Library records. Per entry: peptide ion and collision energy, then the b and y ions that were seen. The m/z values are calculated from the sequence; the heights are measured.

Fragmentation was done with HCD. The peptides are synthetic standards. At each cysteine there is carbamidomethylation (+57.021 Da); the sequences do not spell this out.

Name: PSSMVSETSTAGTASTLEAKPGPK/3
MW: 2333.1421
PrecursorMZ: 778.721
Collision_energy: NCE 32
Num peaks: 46
147.11 7 y1+
185.09 27 b2+
244.17 11 y2+
272.12 38 b3+
301.19 8 y3+
398.24 100 y4+
403.16 33 b4+
420.25 9 y8++
470.78 6 y9++
502.23 44 b5+
514.29 11 y10++
526.33 18 y5+
549.81 8 y11++
589.27 8 b6+
597.37 37 y6+
600.34 7 y12++
628.85 9 y13++
664.36 7 y14++
714.89 5 y15++
718.31 15 b7+
726.41 52 y7+
758.40 7 y16++
808.93 12 y17++
819.36 8 b8+
839.50 37 y8+
873.45 6 y18++
906.39 3 b9+
916.97 31 y19++
940.55 29 y9+
966.50 17 y20++
1007.43 3 b10+
1017.49 2 b21++
1027.58 62 y10+
1032.02 3 y21++
1075.54 8 y22++
1078.47 3 b11+
1098.62 32 y11+
1119.05 8 y23++
1135.49 6 b12+
1199.66 12 y12+
1236.54 3 b13+
1256.68 40 y13+
1327.72 15 y14+
1428.77 5 y15+
1515.80 6 y16+
1616.85 3 y17+

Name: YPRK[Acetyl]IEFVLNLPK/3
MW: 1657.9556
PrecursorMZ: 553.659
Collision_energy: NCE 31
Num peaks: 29
147.11 6 y1+
244.17 100 y2+
261.12 2 b2+
292.69 2 y5++
294.17 14 b4++
342.23 2 y6++
350.71 14 b5++
357.25 17 y3+
415.23 51 b6++
417.22 4 b3+
471.29 29 y4+
488.77 20 b7++
538.30 8 b8++
584.38 96 y5+
587.33 22 b4+
594.84 2 b9++
651.86 4 b10++
683.45 57 y6+
699.93 12 y11++
700.41 31 b5+
708.41 2 b11++
748.45 88 y12++
829.46 60 b6+
830.51 65 y7+
959.56 27 y8+
976.53 36 b7+
1075.59 16 b8+
1188.68 2 b9+
1302.72 5 b10+

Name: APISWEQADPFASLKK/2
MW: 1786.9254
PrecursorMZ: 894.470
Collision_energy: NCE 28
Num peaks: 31
147.11 9 y1+
169.10 29 b2+
275.21 12 y2+
282.18 16 b3+
369.21 22 b4+
388.29 8 y3+
475.32 14 y4+
546.36 9 y5+
555.29 10 b5+
617.33 5 y11++
684.34 18 b6+
693.43 2 y6+
710.37 9 y12++
753.88 40 y13++
790.48 100 y7+
810.43 9 y14++
812.39 14 b7+
858.95 38 y15++
883.43 10 b8+
905.51 23 y8+
976.55 26 y9+
998.46 57 b9+
1104.60 32 y10+
1233.65 41 y11+
1242.58 3 b11+
1313.62 4 b12+
1400.65 4 b13+
1419.73 21 y12+
1506.76 29 y13+
1513.73 2 b14+
1619.84 8 y14+

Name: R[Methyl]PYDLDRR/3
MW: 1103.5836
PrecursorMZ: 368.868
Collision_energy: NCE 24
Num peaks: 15
166.11 48 y2++
175.12 8 y1+
223.63 2 y3++
268.18 4 b2+
273.64 1 b4++
280.17 100 y4++
331.22 3 y2+
337.68 1 y5++
419.21 2 y6++
431.24 4 b3+
446.25 1 y3+
465.74 4 b7++
467.74 18 y7++
546.27 53 b4+
774.38 15 b6+

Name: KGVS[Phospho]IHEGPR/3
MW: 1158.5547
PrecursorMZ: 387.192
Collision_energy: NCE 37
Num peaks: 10
175.12 23 y1+
186.12 2 b2+
272.17 10 y2+
285.19 3 b3+
298.15 53 y5++
329.19 97 y3+
354.69 4 y6++
458.24 100 y4+
595.29 97 y5+
708.38 14 y6+

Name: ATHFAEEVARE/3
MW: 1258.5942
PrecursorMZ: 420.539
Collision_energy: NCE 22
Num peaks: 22
148.06 3 y1+
173.09 1 b2+
188.10 1 y3++
237.64 16 y4++
264.63 2 b5++
302.16 1 y5++
304.16 11 y2+
310.15 5 b3+
329.15 13 b6++
375.20 100 y3+
393.67 15 b7++
443.21 2 b8++
457.22 9 b4+
474.27 57 y4+
528.26 17 b5+
544.26 2 y9++
556.78 1 b10++
594.79 3 y10++
603.31 26 y5+
657.30 21 b6+
732.35 2 y6+
786.34 28 b7+

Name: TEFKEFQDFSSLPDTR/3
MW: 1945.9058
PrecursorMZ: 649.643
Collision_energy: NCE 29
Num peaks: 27
175.12 8 y1+
231.10 39 b2+
244.63 18 y4++
276.17 90 y2+
301.17 3 y5++
378.17 6 b3+
391.19 6 y3+
455.72 3 b7++
488.25 100 y4+
506.26 3 b4+
513.23 14 b8++
586.77 4 b9++
601.33 16 y5+
630.28 4 b10++
635.30 6 b5+
688.36 52 y6+
775.39 71 y7+
782.37 6 b6+
858.92 11 y14++
910.43 7 b7+
922.46 12 y8+
1025.46 31 b8+
1037.49 10 y9+
1172.53 2 b9+
1312.62 2 y11+
1346.59 2 b11+
1441.66 3 y12+

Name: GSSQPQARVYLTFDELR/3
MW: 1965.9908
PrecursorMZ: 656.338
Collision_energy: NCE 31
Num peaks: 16
145.06 5 b2+
175.12 5 y1+
288.20 8 y2+
417.25 7 y3+
532.27 5 y4+
679.34 6 y5+
691.88 4 y11++
755.90 4 y12++
780.39 11 y6+
804.43 100 y13++
868.46 6 y14++
893.47 6 y7+
911.47 2 b9+
911.98 8 y15++
1056.54 2 y8+
1074.53 1 b10+

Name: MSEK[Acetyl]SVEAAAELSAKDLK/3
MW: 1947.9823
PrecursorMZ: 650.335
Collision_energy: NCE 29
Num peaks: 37
147.11 28 y1+
219.08 27 b2+
260.20 100 y2+
331.20 2 y6++
348.12 4 b3+
375.22 13 y3+
387.74 9 y7++
417.19 8 b7++
452.26 6 y8++
452.71 22 b8++
487.78 8 y9++
488.23 10 b9++
503.32 8 y4+
518.23 20 b4+
523.30 10 y10++
558.82 13 y11++
574.36 18 y5+
588.27 2 b11++
605.26 7 b5+
623.34 26 y12++
661.39 53 y6+
672.87 27 y13++
704.33 6 b6+
716.39 93 y14++
774.47 38 y7+
801.44 50 y15++
833.37 13 b7+
845.40 10 b16++
865.96 39 y16++
903.51 31 y8+
909.48 59 y17++
974.55 43 y9+
1045.59 29 y10+
1116.63 26 y11+
1245.67 19 y12+
1344.74 7 y13+
1431.77 8 y14+

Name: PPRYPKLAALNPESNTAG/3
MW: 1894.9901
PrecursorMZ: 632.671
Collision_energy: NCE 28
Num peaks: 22
147.08 31 y2+
248.12 7 y3+
351.21 2 b3+
370.22 9 b6++
426.76 14 b7++
462.28 13 b8++
497.80 15 b9++
514.28 4 b4+
554.34 28 b10++
611.36 100 b11++
659.89 5 b12++
675.29 4 y7+
724.41 68 b13++
739.42 4 b6+
767.92 45 b14++
824.94 81 b15++
852.51 3 b7+
875.47 52 b16++
923.55 2 b8+
994.58 3 b9+
1107.67 3 b10+
1221.71 8 b11+

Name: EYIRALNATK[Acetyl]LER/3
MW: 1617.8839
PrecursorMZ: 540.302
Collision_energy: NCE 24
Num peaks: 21
175.12 12 y1+
209.13 4 y3++
293.11 6 b2+
294.18 22 y4++
304.16 17 y2+
344.70 28 y5++
380.22 21 y6++
417.25 60 y3+
437.24 13 y7++
466.25 4 b8++
493.79 5 y8++
587.35 100 y4+
607.35 27 y10++
663.90 74 y11++
688.40 75 y5+
745.43 12 y12++
746.42 10 b6+
759.44 40 y6+
860.46 14 b7+
873.48 45 y7+
931.50 12 b8+

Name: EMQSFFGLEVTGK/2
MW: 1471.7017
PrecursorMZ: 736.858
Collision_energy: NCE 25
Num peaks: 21
147.11 3 y1+
204.13 13 y2+
261.09 8 b2+
305.18 25 y3+
389.15 12 b3+
404.25 14 y4+
476.18 5 b4+
499.27 1 y9++
533.29 20 y5+
606.82 17 y11++
623.25 6 b5+
646.38 9 y6+
672.34 4 y12++
703.40 73 y7+
770.32 3 b6+
850.47 100 y8+
940.42 2 b8+
997.54 37 y9+
1069.47 1 b9+
1084.57 76 y10+
1212.63 22 y11+